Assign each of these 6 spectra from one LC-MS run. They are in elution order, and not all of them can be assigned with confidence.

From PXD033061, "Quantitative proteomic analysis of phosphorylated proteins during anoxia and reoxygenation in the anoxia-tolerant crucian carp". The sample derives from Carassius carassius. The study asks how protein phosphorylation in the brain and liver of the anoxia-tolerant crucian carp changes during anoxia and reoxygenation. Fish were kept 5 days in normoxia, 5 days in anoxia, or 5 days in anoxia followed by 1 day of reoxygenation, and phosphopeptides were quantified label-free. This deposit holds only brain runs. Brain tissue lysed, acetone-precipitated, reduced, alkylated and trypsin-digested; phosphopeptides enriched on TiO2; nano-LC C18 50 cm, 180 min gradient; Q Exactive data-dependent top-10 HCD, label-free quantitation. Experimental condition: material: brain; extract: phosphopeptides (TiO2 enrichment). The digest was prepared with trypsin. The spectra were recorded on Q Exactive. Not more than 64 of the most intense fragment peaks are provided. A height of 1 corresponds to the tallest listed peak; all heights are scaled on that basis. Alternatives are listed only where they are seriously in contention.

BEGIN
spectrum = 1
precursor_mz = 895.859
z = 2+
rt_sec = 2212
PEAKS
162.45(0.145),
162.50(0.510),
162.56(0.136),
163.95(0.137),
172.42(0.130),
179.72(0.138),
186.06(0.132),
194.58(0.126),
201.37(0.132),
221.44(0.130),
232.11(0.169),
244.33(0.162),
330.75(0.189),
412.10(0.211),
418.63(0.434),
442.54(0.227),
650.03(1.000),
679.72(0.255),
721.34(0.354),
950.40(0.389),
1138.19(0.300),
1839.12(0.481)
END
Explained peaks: nothing assigned
First choice: not identified
Precursor neutral mass: 1789.703 Da

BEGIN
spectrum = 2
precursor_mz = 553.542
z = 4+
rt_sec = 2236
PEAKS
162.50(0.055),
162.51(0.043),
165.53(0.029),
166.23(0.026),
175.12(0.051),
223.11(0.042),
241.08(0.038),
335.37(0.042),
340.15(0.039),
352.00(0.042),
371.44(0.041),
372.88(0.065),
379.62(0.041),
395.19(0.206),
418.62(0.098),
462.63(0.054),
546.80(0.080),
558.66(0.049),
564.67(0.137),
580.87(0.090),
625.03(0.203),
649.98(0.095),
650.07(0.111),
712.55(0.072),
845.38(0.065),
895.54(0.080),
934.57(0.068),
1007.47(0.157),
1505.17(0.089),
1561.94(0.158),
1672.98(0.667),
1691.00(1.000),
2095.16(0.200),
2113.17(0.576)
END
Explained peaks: nothing assigned
First choice: none found
Precursor neutral mass: 2210.139 Da

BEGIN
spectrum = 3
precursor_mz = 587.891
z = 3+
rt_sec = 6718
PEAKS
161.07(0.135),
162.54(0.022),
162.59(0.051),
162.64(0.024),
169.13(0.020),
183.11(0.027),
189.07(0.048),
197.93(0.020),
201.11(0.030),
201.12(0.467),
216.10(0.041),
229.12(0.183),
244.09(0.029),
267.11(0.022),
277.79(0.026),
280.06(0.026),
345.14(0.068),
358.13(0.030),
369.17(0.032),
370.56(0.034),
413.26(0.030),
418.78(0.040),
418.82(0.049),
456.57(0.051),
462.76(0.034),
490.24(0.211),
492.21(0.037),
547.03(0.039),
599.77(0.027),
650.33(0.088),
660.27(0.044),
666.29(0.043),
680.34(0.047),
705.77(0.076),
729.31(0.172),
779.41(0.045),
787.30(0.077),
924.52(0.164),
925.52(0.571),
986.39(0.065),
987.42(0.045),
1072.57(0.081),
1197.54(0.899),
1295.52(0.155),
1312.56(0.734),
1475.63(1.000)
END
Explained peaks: nothing assigned
First choice: no confident match
Precursor neutral mass: 1760.651 Da

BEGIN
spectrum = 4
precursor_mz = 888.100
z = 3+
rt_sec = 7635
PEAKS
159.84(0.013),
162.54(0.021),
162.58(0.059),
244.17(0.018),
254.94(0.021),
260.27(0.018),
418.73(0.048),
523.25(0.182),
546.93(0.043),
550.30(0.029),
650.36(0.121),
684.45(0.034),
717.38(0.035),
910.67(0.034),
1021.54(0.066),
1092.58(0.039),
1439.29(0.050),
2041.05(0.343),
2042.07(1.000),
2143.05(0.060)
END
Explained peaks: y9 at 1021.54, y13²⁺ at 717.38, y19 at 2042.07, b6-H3PO4 at 523.25
First choice: AS[+79.9663]DPGLPPELATPVDTYAHPPPLAR (confidence 0.60) / other (confidence 0.40)
Precursor neutral mass: 2661.278 Da

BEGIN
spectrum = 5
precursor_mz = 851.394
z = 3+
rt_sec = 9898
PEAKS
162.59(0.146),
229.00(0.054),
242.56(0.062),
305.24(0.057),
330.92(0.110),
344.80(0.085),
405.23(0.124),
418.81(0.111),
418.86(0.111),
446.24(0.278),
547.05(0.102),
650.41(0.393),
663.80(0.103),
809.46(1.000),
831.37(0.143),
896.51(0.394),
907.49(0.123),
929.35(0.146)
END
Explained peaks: y7 at 809.46, y7²⁺ at 405.23, y8 at 896.51, b8 at 929.35, b8-H3PO4 at 831.37
First choice: [-17.0265]-QPS[+79.9663]PVGNWVASYGYSSPPNVVQR (confidence 0.45) / other (confidence 0.55)
Precursor neutral mass: 2551.160 Da

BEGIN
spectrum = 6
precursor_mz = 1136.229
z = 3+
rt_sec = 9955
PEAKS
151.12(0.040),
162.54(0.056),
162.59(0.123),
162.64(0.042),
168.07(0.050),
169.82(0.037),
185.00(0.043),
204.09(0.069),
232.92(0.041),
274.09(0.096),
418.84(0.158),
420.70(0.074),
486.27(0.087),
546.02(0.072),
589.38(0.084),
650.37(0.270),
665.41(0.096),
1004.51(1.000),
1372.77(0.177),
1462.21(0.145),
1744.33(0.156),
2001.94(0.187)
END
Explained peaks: nothing assigned
First choice: unknown
Precursor neutral mass: 3405.665 Da